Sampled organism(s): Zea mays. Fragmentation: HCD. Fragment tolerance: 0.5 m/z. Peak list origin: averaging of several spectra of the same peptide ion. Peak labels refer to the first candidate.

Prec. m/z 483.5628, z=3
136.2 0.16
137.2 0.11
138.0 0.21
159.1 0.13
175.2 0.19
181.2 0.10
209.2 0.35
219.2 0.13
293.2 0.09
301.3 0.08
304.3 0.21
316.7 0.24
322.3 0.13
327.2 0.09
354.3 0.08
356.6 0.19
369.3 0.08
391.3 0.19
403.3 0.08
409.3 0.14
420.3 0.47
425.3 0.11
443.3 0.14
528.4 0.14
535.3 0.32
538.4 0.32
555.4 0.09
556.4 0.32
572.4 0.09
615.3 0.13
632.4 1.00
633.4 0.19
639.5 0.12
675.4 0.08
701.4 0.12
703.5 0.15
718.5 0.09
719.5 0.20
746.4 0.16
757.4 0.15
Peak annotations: 175.2 -> y1, 420.3 -> y3, 535.3 -> y4, 632.4 -> y5, 316.7 -> y5++, 746.4 -> y6, 209.2 -> b2, 322.3 -> b3, 556.4 -> b5, 703.5 -> b6, 572.4 -> b10++, 403.3 -> y3-NH3, 615.3 -> y5-NH3, 555.4 -> y9-H2O++, 304.3 -> b3-H2O, 391.3 -> b4-H2O, 538.4 -> b5-H2O, 181.2 -> a2, 528.4 -> a5, 675.4 -> a6, 409.3 -> b4 or b7++, 633.4 -> y5 M+1
Candidate: HALSFFNPDNMR, 99%
Theoretical neutral mass: 1447.6667 Da; Backbone bonds with an ion: 9 of 11; Stretches of unproven order: H1-A2, S4-F5